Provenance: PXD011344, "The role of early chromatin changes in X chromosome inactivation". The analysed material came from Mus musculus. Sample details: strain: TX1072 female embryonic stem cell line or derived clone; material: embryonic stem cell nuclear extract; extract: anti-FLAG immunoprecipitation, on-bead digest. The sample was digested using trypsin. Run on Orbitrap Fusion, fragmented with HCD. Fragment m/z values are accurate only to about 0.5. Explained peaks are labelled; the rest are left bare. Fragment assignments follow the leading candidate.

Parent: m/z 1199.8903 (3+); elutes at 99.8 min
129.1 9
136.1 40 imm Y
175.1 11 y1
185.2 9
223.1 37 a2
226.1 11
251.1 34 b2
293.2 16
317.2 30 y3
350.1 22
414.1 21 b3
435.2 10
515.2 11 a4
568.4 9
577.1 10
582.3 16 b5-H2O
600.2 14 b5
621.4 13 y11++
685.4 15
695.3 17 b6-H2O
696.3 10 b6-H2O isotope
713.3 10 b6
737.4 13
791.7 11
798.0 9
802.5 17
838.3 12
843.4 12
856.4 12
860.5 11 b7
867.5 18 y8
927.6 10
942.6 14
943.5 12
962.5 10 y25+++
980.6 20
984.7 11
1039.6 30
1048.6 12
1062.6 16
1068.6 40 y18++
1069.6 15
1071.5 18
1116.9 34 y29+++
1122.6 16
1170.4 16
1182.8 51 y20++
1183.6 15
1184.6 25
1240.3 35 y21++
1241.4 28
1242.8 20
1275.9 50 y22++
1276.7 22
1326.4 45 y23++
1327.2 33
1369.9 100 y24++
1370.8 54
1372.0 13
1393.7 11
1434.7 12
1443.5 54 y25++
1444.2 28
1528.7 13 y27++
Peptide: SYYEGLFSTADLDSMLRYEDVQFGQHLDAAR (99%)
Mods: none
Precursor mass error: -0.8 ppm
Matched intensity: 53%
Backbone bonds with an ion: 15 of 30
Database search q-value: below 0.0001
Protein match: Ribosomal oxygenase 1 (Riox1, Q9JJF3)
Observed mass: 3596.649 Da
Order not fixed by the main ion series: S1-Y2, L12-D13, S14-D20, V21-F23, G24-D28